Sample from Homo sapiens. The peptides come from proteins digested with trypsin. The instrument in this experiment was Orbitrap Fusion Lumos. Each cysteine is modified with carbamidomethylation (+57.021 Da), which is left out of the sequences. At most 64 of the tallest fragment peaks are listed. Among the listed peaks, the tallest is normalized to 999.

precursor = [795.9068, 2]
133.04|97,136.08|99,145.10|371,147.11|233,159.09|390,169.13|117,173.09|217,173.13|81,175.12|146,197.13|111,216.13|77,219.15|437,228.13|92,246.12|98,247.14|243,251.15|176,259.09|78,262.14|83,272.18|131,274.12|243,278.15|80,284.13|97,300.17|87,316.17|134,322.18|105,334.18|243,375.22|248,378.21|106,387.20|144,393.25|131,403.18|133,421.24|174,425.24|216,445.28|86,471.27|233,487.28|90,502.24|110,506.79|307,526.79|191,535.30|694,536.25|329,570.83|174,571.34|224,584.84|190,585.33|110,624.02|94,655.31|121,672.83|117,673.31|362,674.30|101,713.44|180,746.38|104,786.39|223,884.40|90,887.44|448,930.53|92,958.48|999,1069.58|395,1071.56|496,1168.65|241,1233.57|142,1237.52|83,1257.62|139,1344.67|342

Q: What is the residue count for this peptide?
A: It contains 14 residues.

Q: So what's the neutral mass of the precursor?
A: 1589.799 Da, the result of (m/z minus 1.00728) times 2.

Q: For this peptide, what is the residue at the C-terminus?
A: Lysine, i.e. K.

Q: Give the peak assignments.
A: y1 +K (147.11); y2 +M (278.15); y5 +GSN (536.25); y6 +H (673.31); y7 +L (786.39); y8 +T (887.44); y9 +A (958.48); y10 +L (1071.56); y11 +W (1257.62); y12 +S (1344.67); y12(2+) (672.83); y13(2+) +F (746.38); b2 +VF (247.14); b3 +S (334.18); y6-H2O (655.31); b3-H2O (316.17); b4-H2O (502.24); a2 (219.15); AT-CO internal (145.10); AT internal (173.09); SW-CO internal (246.12); LH internal (251.15); WL-CO internal (272.18); SW internal (274.12); WL internal (300.17); SWL internal (387.20); immonium W (159.09)

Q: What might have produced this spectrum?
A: VFSWLATLHGSNMK - high

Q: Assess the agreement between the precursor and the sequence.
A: The calculated value is m/z 795.9085, and the resulting error is -2.1 ppm.